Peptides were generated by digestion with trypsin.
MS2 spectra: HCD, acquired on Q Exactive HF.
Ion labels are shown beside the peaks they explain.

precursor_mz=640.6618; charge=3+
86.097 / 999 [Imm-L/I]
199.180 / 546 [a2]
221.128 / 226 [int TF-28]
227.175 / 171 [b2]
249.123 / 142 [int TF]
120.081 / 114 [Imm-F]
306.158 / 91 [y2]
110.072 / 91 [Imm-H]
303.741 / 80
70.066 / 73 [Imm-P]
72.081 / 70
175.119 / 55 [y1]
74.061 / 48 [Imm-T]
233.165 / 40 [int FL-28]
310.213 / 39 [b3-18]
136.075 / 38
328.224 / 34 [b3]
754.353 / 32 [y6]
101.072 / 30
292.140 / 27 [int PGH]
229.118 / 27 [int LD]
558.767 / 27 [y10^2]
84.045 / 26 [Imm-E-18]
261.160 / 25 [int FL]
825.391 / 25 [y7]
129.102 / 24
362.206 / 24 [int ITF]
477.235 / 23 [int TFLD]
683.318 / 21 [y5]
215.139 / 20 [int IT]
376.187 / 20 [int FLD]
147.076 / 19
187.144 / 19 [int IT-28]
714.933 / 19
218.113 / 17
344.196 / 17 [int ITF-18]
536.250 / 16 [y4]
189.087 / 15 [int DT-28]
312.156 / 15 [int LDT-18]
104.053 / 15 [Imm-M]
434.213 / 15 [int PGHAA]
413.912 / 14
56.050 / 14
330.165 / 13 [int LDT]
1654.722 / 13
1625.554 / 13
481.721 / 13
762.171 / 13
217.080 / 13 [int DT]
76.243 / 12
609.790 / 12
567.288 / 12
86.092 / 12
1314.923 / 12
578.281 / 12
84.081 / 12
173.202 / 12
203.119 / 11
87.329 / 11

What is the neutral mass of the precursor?
Evaluating 3 × (m/z − 1.00728) gives 1918.964 Da.

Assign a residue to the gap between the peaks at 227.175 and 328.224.
Gap of 101.049 observed, consistent with residue mass 101.048 for threonine (T).

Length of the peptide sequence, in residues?
17 residues long.

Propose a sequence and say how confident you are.
LITFLDTPGHAAFTEMR [very high]

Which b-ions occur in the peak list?
b2 and b3.

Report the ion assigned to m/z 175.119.
Peak m/z 175.119 -> y1: the last residue (R), charge 1+.

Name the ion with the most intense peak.
m/z 86.097 is due to Imm-L/I, that is, the immonium ion of leucine or isoleucine.

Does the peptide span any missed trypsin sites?
There are none.